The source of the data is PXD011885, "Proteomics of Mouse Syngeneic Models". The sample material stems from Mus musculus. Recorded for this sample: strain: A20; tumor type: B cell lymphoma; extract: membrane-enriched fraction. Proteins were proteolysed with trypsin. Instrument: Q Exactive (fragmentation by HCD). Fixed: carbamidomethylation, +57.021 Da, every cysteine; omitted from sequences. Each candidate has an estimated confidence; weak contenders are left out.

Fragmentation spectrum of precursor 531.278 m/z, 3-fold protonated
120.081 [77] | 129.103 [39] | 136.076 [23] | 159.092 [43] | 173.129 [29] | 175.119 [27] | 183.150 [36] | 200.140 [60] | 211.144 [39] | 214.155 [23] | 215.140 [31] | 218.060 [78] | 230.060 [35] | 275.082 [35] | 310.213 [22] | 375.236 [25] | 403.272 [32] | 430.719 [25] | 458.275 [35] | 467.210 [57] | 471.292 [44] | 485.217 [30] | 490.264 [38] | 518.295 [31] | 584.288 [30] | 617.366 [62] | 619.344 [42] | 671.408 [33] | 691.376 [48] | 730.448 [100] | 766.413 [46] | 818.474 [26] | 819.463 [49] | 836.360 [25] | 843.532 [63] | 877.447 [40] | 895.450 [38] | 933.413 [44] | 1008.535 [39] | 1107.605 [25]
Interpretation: CNPLVLEFTDAGKK
Confidence: 99%
Mods: only the fixed ones; Monoisotopic mass: 1590.8076 Da; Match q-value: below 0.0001; Residues whose order the peaks leave open: C1-N2, P3-L4, A11-K14
Fragment annotation: 120.081 (imm F), 129.103 (y1-H2O), 275.082 (b2), 310.213 (int. PLV), 403.272 (y4), 467.210 (b4-H2O), 485.217 (b4), 518.295 (y5), 584.288 (b5), 619.344 (y6), 766.413 (y7), 877.447 (y8-H2O), 895.450 (y8), 1008.535 (y9), 1107.605 (y10)